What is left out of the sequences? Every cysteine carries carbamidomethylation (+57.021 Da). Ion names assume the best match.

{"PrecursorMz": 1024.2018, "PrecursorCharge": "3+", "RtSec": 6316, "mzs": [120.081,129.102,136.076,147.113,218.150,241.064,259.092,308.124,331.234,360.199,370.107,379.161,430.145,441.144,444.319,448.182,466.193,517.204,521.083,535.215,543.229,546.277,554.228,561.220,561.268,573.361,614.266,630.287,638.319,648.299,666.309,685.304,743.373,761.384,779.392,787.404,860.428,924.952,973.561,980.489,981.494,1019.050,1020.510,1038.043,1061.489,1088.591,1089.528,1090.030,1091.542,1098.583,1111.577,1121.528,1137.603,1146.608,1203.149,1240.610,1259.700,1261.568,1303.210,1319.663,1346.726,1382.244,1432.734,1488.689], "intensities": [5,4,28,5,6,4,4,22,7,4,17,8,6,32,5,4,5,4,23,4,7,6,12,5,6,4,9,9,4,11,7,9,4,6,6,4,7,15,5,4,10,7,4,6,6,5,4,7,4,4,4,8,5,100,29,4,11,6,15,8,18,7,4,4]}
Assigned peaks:
mz,ion
147.113,y1
218.150,y2
331.234,y3
444.319,y4
573.361,y5
973.561,y9
1088.591,y10
1019.050,y19²⁺
1146.608,y22²⁺
1203.149,y23²⁺
1259.700,y24²⁺
1303.210,y25²⁺
1346.726,y26²⁺
1382.244,y27²⁺
308.124,b3
379.161,b4
466.193,b5
666.309,b7
779.392,b8
1091.542,b12
129.102,y1-H2O
1137.603,y22-H2O²⁺
448.182,b5-H2O
535.215,b6-H2O
648.299,b7-H2O
761.384,b8-H2O
1240.610,b25-H2O²⁺
638.319,a7
259.092,EE internal
136.076,imm. Y
Match: SGYASSLLPSAGPRPEVEALDASLEELLAK 0.99
Modified residues: none
Chemical formula: C135H220N34O47
Monoisotopic mass: 3069.5870 Da
Cleavages seen: 15 of 29
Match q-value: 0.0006
Protein: Biogenesis of lysosome-related organelles complex 1 subunit 4 (Bloc1s4, Q8VED2)
Position in protein: 65-94
Species: Mus musculus
Measured neutral mass: 3069.584 Da
Cleavage: one end was not made by the enzyme

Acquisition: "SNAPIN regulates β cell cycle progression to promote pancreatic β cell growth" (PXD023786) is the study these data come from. Derived from Mus musculus. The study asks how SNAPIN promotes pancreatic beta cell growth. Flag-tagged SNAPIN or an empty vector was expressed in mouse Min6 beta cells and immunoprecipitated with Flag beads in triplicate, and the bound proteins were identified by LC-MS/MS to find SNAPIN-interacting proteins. Digest: trypsin. Setup: Orbitrap Fusion Lumos, HCD.